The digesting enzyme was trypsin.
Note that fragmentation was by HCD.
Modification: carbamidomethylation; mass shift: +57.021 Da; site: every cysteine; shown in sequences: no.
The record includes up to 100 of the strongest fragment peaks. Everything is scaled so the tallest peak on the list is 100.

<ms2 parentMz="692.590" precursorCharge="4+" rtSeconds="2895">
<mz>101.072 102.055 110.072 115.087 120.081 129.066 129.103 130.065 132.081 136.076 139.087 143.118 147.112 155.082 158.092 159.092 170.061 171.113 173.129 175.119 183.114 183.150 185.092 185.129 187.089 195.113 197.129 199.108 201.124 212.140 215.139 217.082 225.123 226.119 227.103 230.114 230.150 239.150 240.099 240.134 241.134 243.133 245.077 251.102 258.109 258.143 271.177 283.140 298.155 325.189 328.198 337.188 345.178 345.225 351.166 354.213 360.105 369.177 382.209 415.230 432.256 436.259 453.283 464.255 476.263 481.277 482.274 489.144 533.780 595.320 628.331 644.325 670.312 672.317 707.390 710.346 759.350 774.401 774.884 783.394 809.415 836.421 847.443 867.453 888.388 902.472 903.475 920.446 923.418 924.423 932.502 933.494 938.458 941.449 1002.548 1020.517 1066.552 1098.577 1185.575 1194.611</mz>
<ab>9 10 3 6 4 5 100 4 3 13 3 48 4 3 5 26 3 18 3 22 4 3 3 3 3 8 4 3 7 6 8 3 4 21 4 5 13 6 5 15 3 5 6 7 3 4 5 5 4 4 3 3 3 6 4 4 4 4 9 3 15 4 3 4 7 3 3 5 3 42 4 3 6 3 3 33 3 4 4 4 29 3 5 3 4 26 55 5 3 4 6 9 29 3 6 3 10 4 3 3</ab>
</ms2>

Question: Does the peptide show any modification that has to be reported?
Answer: No, none to report.

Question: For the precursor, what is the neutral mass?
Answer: Result 2766.331 Da; calc: (m/z − 1.00728) × 4.

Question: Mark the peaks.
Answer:
- y1 +R, 175.119
- y3 +GL, 345.225
- y4 +S, 432.256
- y5 +Y, 595.320
- y6 +D, 710.346
- y7 +V, 809.415
- y8 +E, 938.458
- y9 +K, 1066.552
- y9(2+), 533.780
- y10 +Q, 1194.611
- y13(2+) +ELE, 783.394
- y14(2+) +K, 847.443
- b2 +AV, 171.113
- b5(2+) +TKD, 258.143
- b6 +E, 644.325
- b7 +D, 759.350
- b8 +E, 888.388
- y1-17, 158.092
- y2-17, 271.177
- y3-17, 328.198
- y4-17, 415.230
- y8-18, 920.446
- y13-17(2+), 774.884
- a2, 143.118
- TKD internal, 345.178
- DED internal, 360.105
- DEDE internal, 489.144
- Q immonium, 101.072
- E immonium, 102.055
- Y immonium, 136.076
- W immonium, 159.092

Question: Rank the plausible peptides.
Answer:
1. AVTKDEDEWKELEQKEVDYSGLR (very strong)

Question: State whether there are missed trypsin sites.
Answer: The peptide has 3, after K4, K10 and K15.